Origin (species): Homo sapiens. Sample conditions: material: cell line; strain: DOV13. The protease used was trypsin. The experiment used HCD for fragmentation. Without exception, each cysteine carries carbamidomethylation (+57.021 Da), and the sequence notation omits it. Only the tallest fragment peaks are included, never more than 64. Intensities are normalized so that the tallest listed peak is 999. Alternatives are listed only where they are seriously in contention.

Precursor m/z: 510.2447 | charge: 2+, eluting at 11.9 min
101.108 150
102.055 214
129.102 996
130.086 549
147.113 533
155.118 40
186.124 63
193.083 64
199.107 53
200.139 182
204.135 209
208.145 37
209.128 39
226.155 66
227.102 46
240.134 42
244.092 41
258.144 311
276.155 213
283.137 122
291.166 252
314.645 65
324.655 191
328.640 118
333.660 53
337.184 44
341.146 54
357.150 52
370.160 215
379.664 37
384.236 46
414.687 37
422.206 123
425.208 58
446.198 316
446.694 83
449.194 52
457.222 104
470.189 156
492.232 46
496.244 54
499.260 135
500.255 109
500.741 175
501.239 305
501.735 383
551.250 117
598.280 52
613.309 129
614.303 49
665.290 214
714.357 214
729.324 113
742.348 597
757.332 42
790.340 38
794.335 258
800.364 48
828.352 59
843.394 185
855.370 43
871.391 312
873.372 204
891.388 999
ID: KPENEMSGK (prob. 0.99)
Modified residues: none; Formula: C41H70N12O16S; Monoisotopic mass: 1018.4753 Da; Intensity explained: 61%; Source protein: LIM and calponin homology domains-containing protein 1 (LIMCH1, Q9UPQ0); Location: 696-704; Neutral mass: 1018.475 Da; Order not shown by the fragments: none
Peaks accounted for:
- 891.388: y8
- 129.102: y1-H2O
- 130.086: y1-NH3
- 147.113: y1
- 501.735: precursor-NH3^2
- 446.198: y8^2
- 501.239: precursor-H2O^2
- 794.335: y7
- 291.166: y3
- 665.290: y6
- 102.055: imm(E)
- 204.135: y2
- 873.372: b8
- 470.189: int. PENE
- 101.108: a1
- 422.206: y4
- 551.250: y5
- 729.324: b6
- 226.155: b2
- 186.124: y2-H2O
- 341.146: int. PEN
- 199.107: int. PE-CO
- 598.280: b5
- 227.102: int. PE
- 337.184: b3-H2O
- 855.370: b8-H2O
- 244.092: int. EN
- 209.128: b2-NH3
- 208.145: b2-H2O